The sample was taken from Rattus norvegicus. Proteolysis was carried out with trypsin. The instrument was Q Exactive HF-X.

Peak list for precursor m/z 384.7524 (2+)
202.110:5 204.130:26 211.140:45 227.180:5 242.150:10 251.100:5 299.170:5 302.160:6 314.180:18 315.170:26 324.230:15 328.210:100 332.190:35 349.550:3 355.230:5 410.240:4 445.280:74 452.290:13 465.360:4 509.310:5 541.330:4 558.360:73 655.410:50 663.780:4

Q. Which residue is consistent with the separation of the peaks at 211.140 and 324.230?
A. The match is leucine or isoleucine (L/I): gap 113.090, residue mass 113.084.

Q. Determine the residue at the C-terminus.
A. It is lysine (K).

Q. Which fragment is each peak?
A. y3 at 332.190; y4 at 445.280; y5 at 558.360; y6 at 655.410; y6²⁺ at 328.210; b2 at 211.140; b3 at 324.230; y3-H2O at 314.180; y3-NH3 at 315.170; y5-NH3 at 541.330; internal LQ at 242.150; internal LQG at 299.170; internal PLLQG at 509.310

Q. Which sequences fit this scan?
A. LPLLQGK
Confidence: very strong, 98%